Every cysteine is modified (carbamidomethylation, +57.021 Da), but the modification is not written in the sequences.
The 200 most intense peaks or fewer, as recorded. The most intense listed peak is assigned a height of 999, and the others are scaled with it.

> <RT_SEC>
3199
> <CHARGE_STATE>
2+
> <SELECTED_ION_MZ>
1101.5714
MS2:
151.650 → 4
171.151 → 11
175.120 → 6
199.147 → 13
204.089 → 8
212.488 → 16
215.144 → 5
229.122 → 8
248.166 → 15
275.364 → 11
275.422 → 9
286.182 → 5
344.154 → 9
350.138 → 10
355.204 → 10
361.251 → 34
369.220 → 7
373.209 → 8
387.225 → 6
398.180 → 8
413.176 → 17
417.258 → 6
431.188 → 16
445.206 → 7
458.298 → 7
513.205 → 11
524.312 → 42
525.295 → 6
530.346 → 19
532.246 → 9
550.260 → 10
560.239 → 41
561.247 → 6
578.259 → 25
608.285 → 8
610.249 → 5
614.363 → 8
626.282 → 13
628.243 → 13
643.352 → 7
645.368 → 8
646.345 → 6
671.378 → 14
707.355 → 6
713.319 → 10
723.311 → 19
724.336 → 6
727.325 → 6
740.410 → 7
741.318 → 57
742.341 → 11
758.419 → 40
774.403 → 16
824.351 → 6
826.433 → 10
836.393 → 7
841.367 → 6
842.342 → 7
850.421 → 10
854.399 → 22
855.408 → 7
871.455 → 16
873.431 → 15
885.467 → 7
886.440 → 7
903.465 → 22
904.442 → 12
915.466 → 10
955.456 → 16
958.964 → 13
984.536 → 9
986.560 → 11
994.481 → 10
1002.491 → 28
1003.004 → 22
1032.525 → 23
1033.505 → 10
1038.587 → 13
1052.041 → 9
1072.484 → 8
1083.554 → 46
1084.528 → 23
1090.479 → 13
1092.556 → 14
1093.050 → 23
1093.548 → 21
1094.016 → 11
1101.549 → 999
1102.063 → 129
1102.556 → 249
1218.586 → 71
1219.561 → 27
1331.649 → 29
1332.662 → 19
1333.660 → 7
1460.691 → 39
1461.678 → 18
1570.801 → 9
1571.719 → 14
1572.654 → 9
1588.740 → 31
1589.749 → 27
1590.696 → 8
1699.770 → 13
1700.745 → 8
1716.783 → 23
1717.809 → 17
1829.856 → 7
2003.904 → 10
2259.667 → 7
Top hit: VVSSLQQEIWEEEDLNRK (confidence 0.99)
Chemical formula: C95H152N26O34
Calculated monoisotopic mass: 2201.0964 Da
Bond coverage: 13 of 17
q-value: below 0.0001
Source protein: Nestin (NES, P48681)
Species: Homo sapiens
Neutral mass: 2201.128 Da
Peak labels: 417.258 y3, 530.346 y4, 645.368 y5, 774.403 y6, 903.465 y7, 1218.586 y9, 1331.649 y10, 1460.691 y11, 1588.740 y12, 915.466 y14(2+), 958.964 y15(2+), 1002.491 y16(2+), 1052.041 y17(2+), 199.147 b2, 373.209 b4, 614.363 b6, 871.455 b8, 984.536 b9, 286.182 y2-NH3, 886.440 y7-NH3, 1571.719 y12-NH3, 1699.770 y13-NH3, 355.204 b4-H2O, 171.151 a2, 1092.556 prec-H2O(2+), 1093.050 prec-NH3(2+), 387.225 internal VSSL, 1093.548 prec-NH3(2+) 13C, 1332.662 y10 13C, 1333.660 y10 13C2, 1589.749 y12 13C

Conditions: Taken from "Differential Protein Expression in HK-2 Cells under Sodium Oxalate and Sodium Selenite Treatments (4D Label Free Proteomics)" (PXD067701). The sample analysed here came from Homo sapiens. Recorded for this sample: strain: HK-2; material: cells; treatment: sodium oxalate. Proteins were digested with trypsin. Fragmentation: HCD; instrument: Q Exactive.